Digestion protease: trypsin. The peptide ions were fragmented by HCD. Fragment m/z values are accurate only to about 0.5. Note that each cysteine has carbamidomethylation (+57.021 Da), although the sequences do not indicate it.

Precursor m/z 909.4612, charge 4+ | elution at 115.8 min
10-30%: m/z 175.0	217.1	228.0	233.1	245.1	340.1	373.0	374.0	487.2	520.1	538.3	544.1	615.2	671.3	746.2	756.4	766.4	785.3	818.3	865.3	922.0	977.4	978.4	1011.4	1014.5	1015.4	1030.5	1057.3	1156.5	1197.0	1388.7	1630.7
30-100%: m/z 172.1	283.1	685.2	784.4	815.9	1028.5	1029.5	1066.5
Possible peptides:
* [Carbamyl]-KLDLNSDGQLDFQEFLNLIGGLAIACHESFVK - speculative
Neutral mass: 3633.816 Da
Peak identities: 172.1 is b1, 977.4 is y8, 1388.7 is y13, 746.2 is y6, 374.0 is y6++, 1011.4 is b17++, 1197.0 is y21++, 978.4 is y8 isotope, 228.0 is y2-H2O, 922.0 is y17++, 1014.5 is b9, 865.3 is y16++